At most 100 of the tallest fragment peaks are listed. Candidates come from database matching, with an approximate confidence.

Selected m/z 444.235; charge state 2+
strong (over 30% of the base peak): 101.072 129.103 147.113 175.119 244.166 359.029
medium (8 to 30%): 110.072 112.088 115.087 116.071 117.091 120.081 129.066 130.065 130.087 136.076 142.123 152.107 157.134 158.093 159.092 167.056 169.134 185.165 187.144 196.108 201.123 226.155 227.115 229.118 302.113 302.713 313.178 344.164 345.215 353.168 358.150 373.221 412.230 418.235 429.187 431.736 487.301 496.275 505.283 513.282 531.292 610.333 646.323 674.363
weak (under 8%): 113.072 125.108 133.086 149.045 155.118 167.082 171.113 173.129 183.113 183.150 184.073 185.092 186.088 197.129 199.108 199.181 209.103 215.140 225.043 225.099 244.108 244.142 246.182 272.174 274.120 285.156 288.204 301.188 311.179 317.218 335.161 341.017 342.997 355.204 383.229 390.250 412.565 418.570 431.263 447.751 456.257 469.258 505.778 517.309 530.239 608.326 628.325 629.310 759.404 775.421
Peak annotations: 147.113: y1 +K | 244.166: y2 +P | 345.215: y3 +T | 531.292: y4 +W | 646.323: y5 +D | 759.404: y6 +I | 129.066: b2 +GA | 129.103: y1-H2O | 130.087: y1-NH3 | 226.155: y2-H2O | 513.282: y4-H2O | 101.072: a2 | 159.092: W immonium
Peptide: GAIDWTPK (high, 99%)
Mods: none; Monoisotopic mass: 886.4549 Da; Intensity explained: 30%; Protein match: Ketol-acid reductoisomerase, mitochondrial (ilv-2, P38674); Residues: 329-336; Organism: Neurospora crassa; Neutral mass: 886.455 Da

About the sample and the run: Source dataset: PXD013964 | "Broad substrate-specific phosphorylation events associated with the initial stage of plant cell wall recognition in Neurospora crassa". The sample analysed here came from Neurospora crassa. Sample details: strain: FGSC 2489; genotype: wild type; medium: Vogel's salts, pre-grown on 2% sucrose; treatment: glucomannodextrins; dose: 2 mM; time: 2 minute; extract: IMAC phosphopeptide enrichment. Digestion enzyme: trypsin. Run on Q Exactive.